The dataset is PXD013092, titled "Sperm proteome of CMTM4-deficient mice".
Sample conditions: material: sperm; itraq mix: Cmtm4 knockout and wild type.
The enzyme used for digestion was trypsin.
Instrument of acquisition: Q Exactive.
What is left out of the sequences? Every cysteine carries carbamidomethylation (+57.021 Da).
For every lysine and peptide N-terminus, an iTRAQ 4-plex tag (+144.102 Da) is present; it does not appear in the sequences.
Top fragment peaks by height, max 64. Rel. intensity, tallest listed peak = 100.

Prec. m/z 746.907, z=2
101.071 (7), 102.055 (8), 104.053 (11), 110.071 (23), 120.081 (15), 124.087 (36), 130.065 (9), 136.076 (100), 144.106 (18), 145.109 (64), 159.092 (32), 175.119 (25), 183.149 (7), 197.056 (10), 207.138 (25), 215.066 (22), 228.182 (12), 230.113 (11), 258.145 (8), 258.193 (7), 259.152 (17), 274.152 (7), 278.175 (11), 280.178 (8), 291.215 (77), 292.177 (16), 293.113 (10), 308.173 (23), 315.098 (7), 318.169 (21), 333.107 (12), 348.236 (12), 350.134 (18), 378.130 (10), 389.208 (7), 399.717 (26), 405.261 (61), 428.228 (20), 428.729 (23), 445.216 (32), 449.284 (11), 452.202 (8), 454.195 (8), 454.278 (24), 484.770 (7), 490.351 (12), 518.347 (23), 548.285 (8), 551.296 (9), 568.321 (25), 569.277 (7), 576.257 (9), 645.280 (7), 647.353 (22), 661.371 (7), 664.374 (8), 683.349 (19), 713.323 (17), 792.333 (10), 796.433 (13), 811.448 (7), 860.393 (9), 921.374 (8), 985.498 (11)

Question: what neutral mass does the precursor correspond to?
1491.799 Da; that is (m/z − 1.00728) times 2.

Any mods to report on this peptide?
No, none.

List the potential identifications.
NYFLFSQTGK
Conf.: 0.99
Lower-ranked matches: none

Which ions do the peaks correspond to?
immonium Y (136.076); y1 (291.215); intact tag (145.109); y5-NH3 (647.353); b1 (259.152); immonium F (120.081); y2 (348.236); y3 (449.284); y5 (664.374); y6 (811.448); immonium Q (101.071)

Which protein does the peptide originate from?
Predicted gene 5916 (Gm5916, G5E8W5), residues 58 to 67.

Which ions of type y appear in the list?
y1, y2, y3, y5 and y6.

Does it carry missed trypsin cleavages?
None were missed.

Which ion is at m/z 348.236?
The peak at m/z 348.236 is y2: the last 2 residues (GK), charge 1+.